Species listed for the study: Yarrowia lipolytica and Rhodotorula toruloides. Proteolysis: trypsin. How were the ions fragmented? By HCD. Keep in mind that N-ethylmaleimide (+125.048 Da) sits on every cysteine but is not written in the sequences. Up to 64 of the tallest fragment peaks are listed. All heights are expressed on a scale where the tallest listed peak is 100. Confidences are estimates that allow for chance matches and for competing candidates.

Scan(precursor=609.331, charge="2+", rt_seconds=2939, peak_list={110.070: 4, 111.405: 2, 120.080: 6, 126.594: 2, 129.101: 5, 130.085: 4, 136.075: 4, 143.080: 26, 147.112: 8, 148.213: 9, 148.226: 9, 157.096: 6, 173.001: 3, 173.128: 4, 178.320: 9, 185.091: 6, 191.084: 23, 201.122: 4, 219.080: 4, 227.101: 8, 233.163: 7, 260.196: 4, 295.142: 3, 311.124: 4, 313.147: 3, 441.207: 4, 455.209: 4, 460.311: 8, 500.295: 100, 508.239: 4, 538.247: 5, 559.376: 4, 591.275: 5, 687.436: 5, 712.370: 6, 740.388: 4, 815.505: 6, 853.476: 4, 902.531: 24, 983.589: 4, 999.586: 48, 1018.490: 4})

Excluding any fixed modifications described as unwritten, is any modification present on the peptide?
No, nothing to report.

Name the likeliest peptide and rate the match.
SMPSQQVSLLK
ID confidence: 0.99

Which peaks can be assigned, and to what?
y1-H2O = 129.101, y1-NH3 = 130.085, y1 = 147.112, int(PS-CO) = 157.096, int(SL-CO) = 173.128, int(PS) = 185.091, a2 = 191.084, int(SL) = 201.122, b2 = 219.080, y2 = 260.196, int(PSQQ) = 441.207, y4 = 460.311, y9++ = 500.295, y5 = 559.376, y6 = 687.436, y7 = 815.505, y8 = 902.531, y9 = 999.586

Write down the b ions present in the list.
b2.